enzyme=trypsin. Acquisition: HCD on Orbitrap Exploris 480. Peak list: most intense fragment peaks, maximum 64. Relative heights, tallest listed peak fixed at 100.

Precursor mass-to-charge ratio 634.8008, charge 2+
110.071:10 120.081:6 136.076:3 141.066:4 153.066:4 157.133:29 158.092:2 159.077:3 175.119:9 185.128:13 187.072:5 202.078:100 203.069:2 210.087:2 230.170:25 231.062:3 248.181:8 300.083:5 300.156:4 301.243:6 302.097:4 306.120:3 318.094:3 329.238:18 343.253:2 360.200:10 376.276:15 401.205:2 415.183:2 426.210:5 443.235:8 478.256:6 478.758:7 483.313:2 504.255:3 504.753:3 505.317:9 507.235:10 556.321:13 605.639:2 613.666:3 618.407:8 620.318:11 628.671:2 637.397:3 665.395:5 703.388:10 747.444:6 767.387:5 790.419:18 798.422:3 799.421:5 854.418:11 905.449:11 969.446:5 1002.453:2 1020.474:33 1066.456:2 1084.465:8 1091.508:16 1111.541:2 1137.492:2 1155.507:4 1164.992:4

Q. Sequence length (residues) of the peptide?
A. Residues: 11.

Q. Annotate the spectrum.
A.
mz,ion
175.119,y1
360.200,y3
507.235,y4
620.318,y5
767.387,y6
854.418,y7
969.446,y8
1084.465,y9
1155.507,y10
185.128,b2
300.156,b3
415.183,b4
158.092,y1-NH3
443.235,y4-CH4SO
556.321,y5-CH4SO
703.388,y6-CH4SO
790.419,y7-CH4SO
905.449,y8-CH4SO
1020.474,y9-CH4SO
1066.456,y9-H2O
1091.508,y10-CH4SO
1137.492,y10-H2O
157.133,a2
300.083,internal DDS-H2O
302.097,internal ADD
318.094,internal DDS
120.081,immonium F

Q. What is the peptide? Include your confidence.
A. {"LADDSFIM[Oxidation]GQR": 0.99}

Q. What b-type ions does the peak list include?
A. b2, b3 and b4.

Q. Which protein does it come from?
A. Phenylacetate-CoA oxygenase subunit PaaI (paaI, A0AAD1DWH4, Chryseobacterium indologenes), residues 11 to 21 (not unique: other genes encoding it, 3).

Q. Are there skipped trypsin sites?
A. No missed sites.

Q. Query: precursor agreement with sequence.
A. Since the calculated m/z is 634.8006, the error works out to +0.3 ppm.